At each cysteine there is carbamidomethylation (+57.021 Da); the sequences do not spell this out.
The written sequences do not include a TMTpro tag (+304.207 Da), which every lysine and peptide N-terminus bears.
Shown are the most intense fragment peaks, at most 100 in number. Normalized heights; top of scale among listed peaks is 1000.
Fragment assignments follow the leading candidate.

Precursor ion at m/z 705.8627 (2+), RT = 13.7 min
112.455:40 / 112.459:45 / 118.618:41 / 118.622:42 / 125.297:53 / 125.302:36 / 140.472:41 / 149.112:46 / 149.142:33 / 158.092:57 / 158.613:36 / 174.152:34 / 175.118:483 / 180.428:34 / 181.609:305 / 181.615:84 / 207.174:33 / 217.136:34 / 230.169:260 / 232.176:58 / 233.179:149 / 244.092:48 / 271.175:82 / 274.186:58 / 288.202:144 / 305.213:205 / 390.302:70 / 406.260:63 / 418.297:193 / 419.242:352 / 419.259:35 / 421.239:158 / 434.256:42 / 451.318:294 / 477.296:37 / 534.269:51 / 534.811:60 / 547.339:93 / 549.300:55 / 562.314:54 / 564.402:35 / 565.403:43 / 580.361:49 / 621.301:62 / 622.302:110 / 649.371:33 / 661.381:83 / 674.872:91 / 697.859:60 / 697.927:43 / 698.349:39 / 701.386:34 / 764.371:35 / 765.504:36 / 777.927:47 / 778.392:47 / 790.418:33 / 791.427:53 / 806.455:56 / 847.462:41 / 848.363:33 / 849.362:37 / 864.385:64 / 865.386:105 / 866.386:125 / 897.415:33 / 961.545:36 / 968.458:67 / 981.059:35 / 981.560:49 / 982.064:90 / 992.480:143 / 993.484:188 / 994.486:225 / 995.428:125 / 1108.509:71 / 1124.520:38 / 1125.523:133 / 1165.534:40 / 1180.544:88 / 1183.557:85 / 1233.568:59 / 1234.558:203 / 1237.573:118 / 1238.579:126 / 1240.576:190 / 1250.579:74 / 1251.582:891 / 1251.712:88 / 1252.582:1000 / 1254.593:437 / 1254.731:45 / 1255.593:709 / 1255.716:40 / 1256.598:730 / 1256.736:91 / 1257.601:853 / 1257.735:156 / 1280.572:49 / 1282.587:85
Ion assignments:
- y1 +R, 175.118
- y2 +I, 288.202
- y3 +M, 419.242
- y4 +D, 534.269
- y5 +S, 621.301
- y7 +NE, 864.385
- b1 +I, 418.297
- b2 +E, 547.339
- b3 +N, 661.381
- b4 +E, 790.418
- b6 +SD, 992.480
- y1-NH3, 158.092
- y2-NH3, 271.175
- a1, 390.302
- intact tag, 305.213
Proposed sequence: IENESDMIR
Reliability: 90%
Calculated monoisotopic mass: 1409.7145 Da; Backbone bonds with an ion: 8 of 8; Order not fixed by the main ion series: none

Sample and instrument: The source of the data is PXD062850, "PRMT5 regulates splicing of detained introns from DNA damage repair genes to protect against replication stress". Organism of origin: Homo sapiens. Sample details: material: Merkel cell carcinoma cells. Digestion of the proteins employed trypsin. Measured on Orbitrap Eclipse (HCD).